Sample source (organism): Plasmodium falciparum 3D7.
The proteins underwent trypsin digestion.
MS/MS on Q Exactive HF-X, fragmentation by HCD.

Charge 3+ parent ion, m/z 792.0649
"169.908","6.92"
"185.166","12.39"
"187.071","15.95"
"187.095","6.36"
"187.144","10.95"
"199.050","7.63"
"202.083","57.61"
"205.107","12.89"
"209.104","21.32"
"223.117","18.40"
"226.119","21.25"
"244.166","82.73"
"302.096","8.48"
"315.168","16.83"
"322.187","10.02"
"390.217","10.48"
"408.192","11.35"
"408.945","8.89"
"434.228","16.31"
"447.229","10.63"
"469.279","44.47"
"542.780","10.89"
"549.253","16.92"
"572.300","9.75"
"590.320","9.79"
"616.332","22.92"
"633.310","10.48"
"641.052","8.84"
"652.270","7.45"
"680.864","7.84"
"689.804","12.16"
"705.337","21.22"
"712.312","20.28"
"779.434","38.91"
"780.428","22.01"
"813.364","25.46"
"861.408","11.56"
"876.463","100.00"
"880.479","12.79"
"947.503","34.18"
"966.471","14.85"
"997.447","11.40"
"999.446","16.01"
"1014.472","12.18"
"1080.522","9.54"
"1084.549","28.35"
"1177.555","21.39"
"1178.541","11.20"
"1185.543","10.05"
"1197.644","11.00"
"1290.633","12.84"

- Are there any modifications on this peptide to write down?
  Modifications to report: none.

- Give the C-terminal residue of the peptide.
  Lysine, symbol K.

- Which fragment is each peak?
  244.166 y2, 469.279 y4, 876.463 y7, 947.503 y8, 1084.549 y9, 542.780 y9 2+, 1197.644 y10, 680.864 y11 2+, 966.471 y17 2+, 202.083 b2, 315.168 b3, 572.300 b5, 408.192 b7 2+, 1014.472 b10, 1177.555 b11, 1290.633 b12, 997.447 b10-NH3, 705.337 b13-H2O 2+, 209.104 int(HA), 226.119 int(PQ), 322.187 int(IHA)

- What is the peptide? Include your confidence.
  SNLKENEAAGYIHAPYFPQPK - firm

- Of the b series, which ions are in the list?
  b2, b3, b5, b7, b10, b11 and b12.